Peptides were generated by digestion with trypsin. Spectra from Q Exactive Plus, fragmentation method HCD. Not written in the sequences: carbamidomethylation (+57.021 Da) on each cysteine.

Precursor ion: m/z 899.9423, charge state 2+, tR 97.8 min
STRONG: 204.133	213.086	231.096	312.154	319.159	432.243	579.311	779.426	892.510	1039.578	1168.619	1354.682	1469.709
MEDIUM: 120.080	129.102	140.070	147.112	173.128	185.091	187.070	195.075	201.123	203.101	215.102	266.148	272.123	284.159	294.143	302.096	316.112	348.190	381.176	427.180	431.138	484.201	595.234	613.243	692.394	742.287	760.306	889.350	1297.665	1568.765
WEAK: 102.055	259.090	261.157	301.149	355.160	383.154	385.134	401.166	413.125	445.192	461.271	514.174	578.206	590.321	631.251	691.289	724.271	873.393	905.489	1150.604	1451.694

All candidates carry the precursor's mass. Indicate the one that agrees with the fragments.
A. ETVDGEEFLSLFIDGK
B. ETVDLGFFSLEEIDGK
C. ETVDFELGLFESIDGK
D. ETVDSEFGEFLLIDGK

(A)

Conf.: 99%
Ion assignments: 779.426 is y7, 213.086 is b2-H2O, 319.159 is y3, 579.311 is y5, 1039.578 is y9, 1168.619 is y10, 1469.709 is y13, 204.133 is y2, 312.154 is b3-H2O, 432.243 is y4, 892.510 is y8, 231.096 is b2, 1354.682 is y12, 692.394 is y6, 613.243 is b6-H2O, 427.180 is b4-H2O, 302.096 is internal-DGE, 203.101 is a2, 215.102 is internal-VD, 484.201 is b5-H2O, 431.138 is internal-DGEE, 742.287 is b7-H2O, 187.070 is internal-GE, 1297.665 is y11, 272.123 is internal-VDG, 129.102 is y1-H2O, 889.350 is b8-H2O, 173.128 is internal-TV-CO, 316.112 is internal-GEE, 147.112 is y1, 120.080 is immonium F, 201.123 is internal-TV, 348.190 is internal-FLS, 1568.765 is y14, 1150.604 is y10-H2O, 102.055 is a1, 401.166 is internal-VDGE, 259.090 is internal-EE, 445.192 is b4, 1451.694 is y13-H2O, 261.157 is internal-FL, 461.271 is internal-FLSL, 301.149 is y3-H2O, 631.251 is b6